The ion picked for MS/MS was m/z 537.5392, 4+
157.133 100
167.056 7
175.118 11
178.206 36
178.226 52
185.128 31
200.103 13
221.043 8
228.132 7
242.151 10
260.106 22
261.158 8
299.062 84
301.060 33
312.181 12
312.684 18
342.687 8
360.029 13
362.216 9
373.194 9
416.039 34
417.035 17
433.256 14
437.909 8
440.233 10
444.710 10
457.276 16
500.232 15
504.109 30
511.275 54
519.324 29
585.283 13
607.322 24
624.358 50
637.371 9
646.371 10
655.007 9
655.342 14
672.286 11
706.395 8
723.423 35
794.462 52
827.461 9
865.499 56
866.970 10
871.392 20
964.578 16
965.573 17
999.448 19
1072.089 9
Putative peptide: AIAGGDEK[+114.0429]GAAQVAAVLAQHR
ID confidence: confident
PTMs: a diglycine remnant of ubiquitin on K8
Formula: C90H151N31O30
Calculated mass: 2146.1243 Da
Precursor error: +1.6 ppm
Observed mass: 2146.128 Da
Order taken from the database: A1-I2, A3-K8, G9-Q12
Assigned peaks:
m/z 157.133: a2
m/z 175.118: y1
m/z 185.128: b2
m/z 200.103: internal AQ
m/z 228.132: internal QV
m/z 242.151: internal IAG
m/z 312.181: y2
m/z 312.684: y5^2
m/z 362.216: y6^2
m/z 433.256: y8^2
m/z 440.233: y3
m/z 511.275: y4
m/z 607.322: y5-17
m/z 624.358: y5
m/z 646.371: y13^2
m/z 655.007: y19^3
m/z 655.342: y19^3 M+1
m/z 706.395: y6-17
m/z 723.423: y6
m/z 794.462: y7
m/z 865.499: y8
m/z 964.578: y9
m/z 965.573: y9 M+1

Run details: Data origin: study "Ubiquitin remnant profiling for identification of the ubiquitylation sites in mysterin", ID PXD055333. This one is from Homo sapiens. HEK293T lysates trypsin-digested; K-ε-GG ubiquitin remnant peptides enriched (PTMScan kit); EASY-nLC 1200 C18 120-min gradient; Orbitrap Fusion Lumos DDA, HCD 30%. Experimental condition: strain: HEK293T; material: cells; genotype: mysterin wild type overexpression; extract: K-ε-GG ubiquitin remnant peptide enrichment. Proteins were digested with trypsin. Fragmentation by HCD; spectra measured on Orbitrap Fusion Lumos.